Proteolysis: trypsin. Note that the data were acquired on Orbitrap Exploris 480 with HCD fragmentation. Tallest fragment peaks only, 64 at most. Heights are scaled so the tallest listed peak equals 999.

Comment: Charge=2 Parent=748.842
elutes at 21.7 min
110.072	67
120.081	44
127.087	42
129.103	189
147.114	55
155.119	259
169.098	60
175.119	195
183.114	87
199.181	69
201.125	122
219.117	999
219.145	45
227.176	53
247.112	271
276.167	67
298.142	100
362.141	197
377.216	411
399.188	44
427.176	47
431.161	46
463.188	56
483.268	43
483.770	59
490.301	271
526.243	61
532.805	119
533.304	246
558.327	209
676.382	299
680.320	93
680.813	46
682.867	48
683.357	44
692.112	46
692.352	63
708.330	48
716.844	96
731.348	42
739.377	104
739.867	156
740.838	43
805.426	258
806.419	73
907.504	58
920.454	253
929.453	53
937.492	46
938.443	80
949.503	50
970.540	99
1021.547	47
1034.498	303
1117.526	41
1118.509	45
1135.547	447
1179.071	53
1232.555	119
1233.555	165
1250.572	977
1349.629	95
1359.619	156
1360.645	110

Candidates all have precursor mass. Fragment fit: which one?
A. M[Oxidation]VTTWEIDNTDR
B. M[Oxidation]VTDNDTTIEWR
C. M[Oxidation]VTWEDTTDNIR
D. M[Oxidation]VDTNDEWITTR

Answer: D

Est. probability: 99%
Labelled peaks: 175.119 y1; 183.114 b2-CH4SO; 219.117 a2; 247.112 b2; 276.167 y2; 298.142 b3-CH4SO; 362.141 b3; 377.216 y3; 399.188 b4-CH4SO; 431.161 internal-DEW; 463.188 b4; 490.301 y4; 676.382 y5; 716.844 p-CH4SO^2; 805.426 y6; 920.454 y7; 1034.498 y8; 1117.526 y9-H2O; 1118.509 y9-NH3; 1135.547 y9; 1232.555 y10-H2O; 1233.555 y10-NH3; 1250.572 y10; 1349.629 y11